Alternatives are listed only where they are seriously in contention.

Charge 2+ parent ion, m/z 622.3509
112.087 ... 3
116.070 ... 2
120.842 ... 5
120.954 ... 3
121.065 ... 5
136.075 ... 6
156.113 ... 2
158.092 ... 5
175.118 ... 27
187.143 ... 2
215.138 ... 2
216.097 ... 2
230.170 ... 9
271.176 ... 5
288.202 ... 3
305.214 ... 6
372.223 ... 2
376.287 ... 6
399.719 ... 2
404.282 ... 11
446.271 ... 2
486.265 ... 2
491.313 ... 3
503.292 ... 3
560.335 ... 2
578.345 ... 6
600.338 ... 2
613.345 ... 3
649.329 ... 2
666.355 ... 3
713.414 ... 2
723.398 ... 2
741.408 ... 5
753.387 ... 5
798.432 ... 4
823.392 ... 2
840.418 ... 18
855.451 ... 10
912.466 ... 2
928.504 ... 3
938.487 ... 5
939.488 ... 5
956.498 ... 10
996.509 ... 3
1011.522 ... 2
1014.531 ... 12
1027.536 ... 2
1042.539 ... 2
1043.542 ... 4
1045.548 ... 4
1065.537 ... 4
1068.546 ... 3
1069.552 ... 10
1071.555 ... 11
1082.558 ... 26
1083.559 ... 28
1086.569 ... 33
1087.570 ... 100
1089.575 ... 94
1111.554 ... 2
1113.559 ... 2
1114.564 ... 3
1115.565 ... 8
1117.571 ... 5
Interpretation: [TMTpro]-VSSYGGTLR
Probability correct: 99%
Mods: a TMTpro tag on the N-terminus
Monoisotopic mass: 1242.6893 Da
Protein match: Laminin subunit alpha-5 (LAMA5, O15230)
Location: 1705-1713
Taxon: Homo sapiens
Order taken from the database: none
Assigned peaks: {"R-NH3 immonium": 112.087, "Y immonium": 136.075, "y1-NH3+": 158.092, "y1+": 175.118, "int GGT": 216.097, "y2-NH3+": 271.176, "y2+": 288.202, "whole tag": 305.214, "y3-NH3+": 372.223, "a1+": 376.287, "b1+": 404.282, "y4+": 446.271, "y5-NH3+": 486.265, "b2+": 491.313, "y5+": 503.292, "b3-H2O+": 560.335, "b3+": 578.345, "prec-H2O++": 613.345, "y6-NH3+": 649.329, "y6+": 666.355, "a4+": 713.414, "b4-H2O+": 723.398, "b4+": 741.408, "y7+": 753.387, "b5+": 798.432, "y8-NH3+": 823.392, "y8+": 840.418, "b6+": 855.451, "a7+": 928.504, "b7-H2O+": 938.487, "b7-H2O+ isotope": 939.488, "b7+": 956.498}

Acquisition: Sample source (organism): Homo sapiens. Protease: trypsin. The mass spectrometer used was Orbitrap Exploris 480, with HCD as the fragmentation method.